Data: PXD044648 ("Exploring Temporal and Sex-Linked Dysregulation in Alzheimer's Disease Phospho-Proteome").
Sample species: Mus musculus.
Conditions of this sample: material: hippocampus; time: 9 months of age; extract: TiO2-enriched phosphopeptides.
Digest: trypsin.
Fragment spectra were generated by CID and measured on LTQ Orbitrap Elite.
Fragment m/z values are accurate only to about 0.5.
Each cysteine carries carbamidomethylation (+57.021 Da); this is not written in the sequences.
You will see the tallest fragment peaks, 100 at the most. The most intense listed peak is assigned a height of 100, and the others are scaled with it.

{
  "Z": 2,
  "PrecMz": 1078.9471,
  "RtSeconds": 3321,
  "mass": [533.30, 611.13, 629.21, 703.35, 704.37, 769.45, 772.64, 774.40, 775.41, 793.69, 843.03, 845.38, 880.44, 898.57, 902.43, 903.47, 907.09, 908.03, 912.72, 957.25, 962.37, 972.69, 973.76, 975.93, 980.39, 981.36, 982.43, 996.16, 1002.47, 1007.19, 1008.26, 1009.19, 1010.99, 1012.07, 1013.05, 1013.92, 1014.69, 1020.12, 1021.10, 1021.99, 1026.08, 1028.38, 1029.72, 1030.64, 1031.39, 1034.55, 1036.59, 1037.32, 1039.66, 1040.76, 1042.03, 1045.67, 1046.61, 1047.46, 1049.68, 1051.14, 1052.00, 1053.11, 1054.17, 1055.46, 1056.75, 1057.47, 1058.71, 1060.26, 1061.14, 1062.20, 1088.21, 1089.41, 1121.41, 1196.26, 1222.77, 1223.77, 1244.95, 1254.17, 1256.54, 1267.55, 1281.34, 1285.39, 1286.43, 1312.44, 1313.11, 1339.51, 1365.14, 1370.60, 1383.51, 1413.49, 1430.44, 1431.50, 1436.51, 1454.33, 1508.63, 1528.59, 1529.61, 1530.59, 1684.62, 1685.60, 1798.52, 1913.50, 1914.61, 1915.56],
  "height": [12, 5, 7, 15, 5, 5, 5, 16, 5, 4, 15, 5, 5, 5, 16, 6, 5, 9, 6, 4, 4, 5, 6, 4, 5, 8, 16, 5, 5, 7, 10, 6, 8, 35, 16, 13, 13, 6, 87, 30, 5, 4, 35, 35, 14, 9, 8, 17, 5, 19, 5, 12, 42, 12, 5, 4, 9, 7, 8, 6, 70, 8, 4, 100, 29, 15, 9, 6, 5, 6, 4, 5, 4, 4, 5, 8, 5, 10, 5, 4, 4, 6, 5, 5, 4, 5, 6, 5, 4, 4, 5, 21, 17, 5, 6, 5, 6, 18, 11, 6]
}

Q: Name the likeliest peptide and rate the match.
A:
* EDVEGVGTS(+79.97)DGEGAAGLSSDPK [good, 95%]

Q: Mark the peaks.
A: y5+ = 533.30, y7+ = 703.35, y7+ isotope = 704.37, b8-H2O+ = 769.45, y8+ = 774.40, y8+ isotope = 775.41, y18++ = 843.03, y9+ = 845.38, y10+ = 902.43, y10+ isotope = 903.47, y21++ = 1014.69, b11-H3PO4+ = 1028.38, prec-H3PO4++ = 1029.72, y11+ = 1031.39, b14-H3PO4+ = 1285.39, b14-H3PO4+ isotope = 1286.43, b13+ = 1312.44, y14+ = 1370.60, b14+ = 1383.51, b16-H3PO4+ = 1413.49, b15-H2O+ = 1436.51, y16+ = 1528.59, y18+ = 1684.62, y18+ isotope = 1685.60

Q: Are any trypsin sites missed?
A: None present.